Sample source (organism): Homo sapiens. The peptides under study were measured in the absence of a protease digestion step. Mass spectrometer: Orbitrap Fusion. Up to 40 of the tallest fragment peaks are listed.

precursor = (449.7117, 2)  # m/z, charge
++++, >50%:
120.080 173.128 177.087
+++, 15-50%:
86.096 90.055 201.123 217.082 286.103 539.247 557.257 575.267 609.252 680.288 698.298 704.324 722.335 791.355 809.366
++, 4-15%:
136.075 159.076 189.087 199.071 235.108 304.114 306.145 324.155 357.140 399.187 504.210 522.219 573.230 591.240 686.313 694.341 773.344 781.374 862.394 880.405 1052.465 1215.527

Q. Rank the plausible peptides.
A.
  SISESAFSA (prob. 99%)

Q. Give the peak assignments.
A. 86.10 = L/I immonium, 90.06 = y1+, 120.08 = F immonium, 159.08 = y2-H2O+, 173.13 = a2+, 177.09 = y2+, 189.09 = internal SE-CO, 199.07 = internal SE-H2O, 201.12 = b2+, 217.08 = internal SE, 235.11 = internal FS, 286.10 = internal SES-H2O, 304.11 = internal SES, 306.15 = y3-H2O+, 324.16 = y3+, 399.19 = b4-H2O+, 557.26 = b6-H2O+, 575.27 = b6+, 680.29 = y7-H2O+, 694.34 = a7+, 698.30 = y7+, 704.32 = b7-H2O+, 722.34 = b7+, 781.37 = a8+, 791.36 = b8-H2O+, 809.37 = b8+

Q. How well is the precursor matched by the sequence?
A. Theoretical m/z = 449.7113, thus error = +1.0 ppm.

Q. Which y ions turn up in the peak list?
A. y1, y2, y3 and y7.

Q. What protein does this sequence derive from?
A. Glypican-4 (GPC4, O75487), residues 355 to 363.

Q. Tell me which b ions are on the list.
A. b2, b6, b7 and b8.